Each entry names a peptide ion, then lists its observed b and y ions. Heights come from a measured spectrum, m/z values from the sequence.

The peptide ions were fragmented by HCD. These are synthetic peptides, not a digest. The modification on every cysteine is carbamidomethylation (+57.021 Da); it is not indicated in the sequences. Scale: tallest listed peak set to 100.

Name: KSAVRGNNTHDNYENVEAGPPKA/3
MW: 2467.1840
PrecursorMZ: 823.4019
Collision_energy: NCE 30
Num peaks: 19
315.203 33 y3
412.255 83 y4
469.277 50 y5
533.281 50 b10^2
540.314 33 y6
590.794 100 b11^2
647.816 67 b12^2
669.357 33 y7
729.348 50 b13^2
770.855 17 y14^2
793.869 50 b14^2
850.890 50 b15^2
882.468 17 y9
900.425 50 b16^2
964.946 50 b17^2
1000.464 50 b18^2
1011.511 33 y10
1028.975 100 b19^2
1288.617 17 y12

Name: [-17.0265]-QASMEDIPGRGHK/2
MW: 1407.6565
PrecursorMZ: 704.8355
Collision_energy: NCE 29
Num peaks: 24
147.113 7 y1
270.108 4 b3
284.172 3 y2
326.188 4 y6^2
341.193 2 y3
382.730 12 y7^2
401.149 23 b4
440.243 3 y8^2
497.294 1 y4
504.765 3 y9^2
530.192 14 b5
554.316 6 y5
570.285 2 y10^2
613.801 2 y11^2
631.783 3 b12^2
645.218 28 b6
651.369 100 y6
758.303 2 b7
764.453 17 y7
879.480 14 y8
1008.522 7 y9
1068.478 2 b10
1125.499 3 b11
1262.558 5 b12

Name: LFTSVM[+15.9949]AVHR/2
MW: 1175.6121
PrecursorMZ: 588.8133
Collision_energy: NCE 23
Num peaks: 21
175.119 16 y1
261.160 39 b2
312.178 22 y2
362.207 15 b3
364.697 2 y6^2
408.213 8 y7^2
411.246 7 y3
449.239 3 b4
458.737 100 y8^2
482.283 12 y4
532.271 33 y9^2
548.308 10 b5
629.319 33 y5
695.343 2 b6
728.387 15 y6
766.380 2 b7
815.419 27 y7
865.449 4 b8
916.467 66 y8
1002.508 8 b9
1063.535 3 y9

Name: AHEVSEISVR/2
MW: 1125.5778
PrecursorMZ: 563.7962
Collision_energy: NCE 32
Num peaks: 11
175.119 6 y1
209.103 73 b2
338.146 36 b3
361.219 3 y3
437.214 6 b4
474.303 8 y4
528.278 42 y9^2
603.346 4 y5
690.378 28 y6
789.446 48 y7
918.489 100 y8

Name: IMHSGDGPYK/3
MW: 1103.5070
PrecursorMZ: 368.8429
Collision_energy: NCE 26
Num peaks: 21
147.113 13 y1
191.599 1 b3^2
204.118 7 y3^2
232.629 5 y4^2
290.142 1 y5^2
310.176 8 y2
321.139 4 b6^2
349.650 1 b7^2
382.191 5 b3
398.176 1 b8^2
407.229 9 y3
430.698 43 y8^2
464.250 28 y4
496.219 100 y9^2
526.244 1 b5
579.277 5 y5
636.299 12 y6
641.271 2 b6
698.293 12 b7
723.331 53 y7
860.390 9 y8

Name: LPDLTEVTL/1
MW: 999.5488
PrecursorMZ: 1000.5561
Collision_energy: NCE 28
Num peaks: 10
211.144 4 b2
233.150 5 y2
326.171 55 b3
439.255 26 b4
540.303 32 b5
562.308 4 y5
669.345 85 b6
768.414 100 b7
869.461 34 b8
887.472 12 y8

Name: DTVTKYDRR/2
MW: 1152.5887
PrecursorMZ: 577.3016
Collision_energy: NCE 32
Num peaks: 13
175.119 66 y1
217.082 18 b2
316.150 7 b3
331.220 86 y2
417.198 13 b4
419.730 23 y6^2
469.264 14 y7^2
519.788 100 y8^2
609.310 11 y4
708.356 10 b6
823.383 43 b7
838.453 12 y6
979.484 14 b8